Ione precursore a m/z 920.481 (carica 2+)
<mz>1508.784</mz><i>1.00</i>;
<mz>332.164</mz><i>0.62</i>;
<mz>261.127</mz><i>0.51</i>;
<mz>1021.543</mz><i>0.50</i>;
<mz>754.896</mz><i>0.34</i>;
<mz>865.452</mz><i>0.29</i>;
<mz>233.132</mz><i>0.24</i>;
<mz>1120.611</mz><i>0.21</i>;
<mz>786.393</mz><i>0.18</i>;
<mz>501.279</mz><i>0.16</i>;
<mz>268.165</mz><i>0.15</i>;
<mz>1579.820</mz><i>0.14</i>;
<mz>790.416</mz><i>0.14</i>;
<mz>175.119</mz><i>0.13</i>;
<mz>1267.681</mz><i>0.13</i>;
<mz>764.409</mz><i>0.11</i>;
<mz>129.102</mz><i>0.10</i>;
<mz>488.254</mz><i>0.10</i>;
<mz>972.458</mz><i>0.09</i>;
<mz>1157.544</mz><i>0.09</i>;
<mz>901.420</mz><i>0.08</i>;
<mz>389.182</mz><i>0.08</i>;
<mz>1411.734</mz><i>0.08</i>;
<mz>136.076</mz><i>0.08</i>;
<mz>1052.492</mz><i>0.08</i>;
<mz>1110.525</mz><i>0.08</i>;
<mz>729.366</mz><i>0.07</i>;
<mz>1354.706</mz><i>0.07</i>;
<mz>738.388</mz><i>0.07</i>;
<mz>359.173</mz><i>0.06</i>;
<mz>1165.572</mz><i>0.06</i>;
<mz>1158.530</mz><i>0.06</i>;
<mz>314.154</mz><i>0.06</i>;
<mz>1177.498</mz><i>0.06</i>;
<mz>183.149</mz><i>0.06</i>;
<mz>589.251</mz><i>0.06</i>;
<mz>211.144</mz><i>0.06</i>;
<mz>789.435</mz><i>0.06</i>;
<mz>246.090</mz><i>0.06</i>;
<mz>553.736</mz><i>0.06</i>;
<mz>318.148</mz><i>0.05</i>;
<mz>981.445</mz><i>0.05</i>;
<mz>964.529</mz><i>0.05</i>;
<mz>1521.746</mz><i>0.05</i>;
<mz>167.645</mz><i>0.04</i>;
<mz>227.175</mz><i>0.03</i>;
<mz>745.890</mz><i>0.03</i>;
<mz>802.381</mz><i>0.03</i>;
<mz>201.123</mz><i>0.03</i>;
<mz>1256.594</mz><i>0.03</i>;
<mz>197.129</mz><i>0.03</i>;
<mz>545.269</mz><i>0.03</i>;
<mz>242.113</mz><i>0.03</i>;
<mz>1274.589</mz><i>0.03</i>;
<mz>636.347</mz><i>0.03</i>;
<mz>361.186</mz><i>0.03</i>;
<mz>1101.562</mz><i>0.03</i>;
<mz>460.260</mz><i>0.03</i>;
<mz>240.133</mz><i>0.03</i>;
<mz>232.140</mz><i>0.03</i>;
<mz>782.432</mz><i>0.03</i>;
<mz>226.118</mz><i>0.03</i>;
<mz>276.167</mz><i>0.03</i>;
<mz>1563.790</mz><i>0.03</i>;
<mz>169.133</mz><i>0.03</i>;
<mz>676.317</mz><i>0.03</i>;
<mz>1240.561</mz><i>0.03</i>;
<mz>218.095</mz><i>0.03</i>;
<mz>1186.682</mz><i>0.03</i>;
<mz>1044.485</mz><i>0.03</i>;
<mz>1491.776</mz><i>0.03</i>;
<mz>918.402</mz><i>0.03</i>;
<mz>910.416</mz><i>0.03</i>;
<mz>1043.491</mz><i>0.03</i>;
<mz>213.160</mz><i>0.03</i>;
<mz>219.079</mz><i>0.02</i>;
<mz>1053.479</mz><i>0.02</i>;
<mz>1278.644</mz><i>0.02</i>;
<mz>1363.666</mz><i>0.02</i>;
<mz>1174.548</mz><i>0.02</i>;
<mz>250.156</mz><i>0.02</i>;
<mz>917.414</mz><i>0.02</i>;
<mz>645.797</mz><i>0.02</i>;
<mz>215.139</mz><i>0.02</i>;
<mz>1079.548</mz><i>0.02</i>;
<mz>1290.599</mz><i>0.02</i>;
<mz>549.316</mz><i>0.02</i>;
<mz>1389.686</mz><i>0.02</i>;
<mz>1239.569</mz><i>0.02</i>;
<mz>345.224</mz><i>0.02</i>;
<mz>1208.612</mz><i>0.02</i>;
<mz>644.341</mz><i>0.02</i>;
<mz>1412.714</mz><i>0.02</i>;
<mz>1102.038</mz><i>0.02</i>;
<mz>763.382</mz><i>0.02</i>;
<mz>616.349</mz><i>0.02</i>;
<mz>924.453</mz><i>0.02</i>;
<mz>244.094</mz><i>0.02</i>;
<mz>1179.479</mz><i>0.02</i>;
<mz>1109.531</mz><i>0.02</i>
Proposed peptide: M[Oxidation]IAPGSFVGVTGASGFIGR
How sure: fairly confident
Bonds covered: 15 of 18 | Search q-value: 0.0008 | Source protein: NAD-dependent epimerase/dehydratase (Pden_3553, A1B7X9) | Protein's organism: Paracoccus denitrificans | Measured neutral mass: 1838.947 Da
Assigned peaks:
mz,ion
1508.784,y16
332.164,b3
261.127,b2
1021.543,y11
754.896,y16++
865.452,y9
233.132,a2
1120.611,y12
268.165,b3-CH4SO
1579.820,y17
790.416,y17++
175.119,y1
1267.681,y13
764.409,y8
488.254,internal PGSFV
389.182,internal PGSF
1411.734,y15
1354.706,y14
314.154,b3-H2O
964.529,y10
745.890,y16-H2O++
201.123,internal VT
197.129,b2-CH4SO
545.269,internal PGSFVG
242.113,internal PGS
636.347,y6
232.140,y2
226.118,internal APG
549.316,y5
345.224,y3

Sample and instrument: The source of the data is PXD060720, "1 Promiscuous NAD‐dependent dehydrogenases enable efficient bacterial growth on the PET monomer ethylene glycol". Sample from Paracoccus denitrificans SD1. Experimental condition: material: cells. Cleavage enzyme: trypsin. Spectra from Orbitrap Exploris 480, fragmentation method HCD.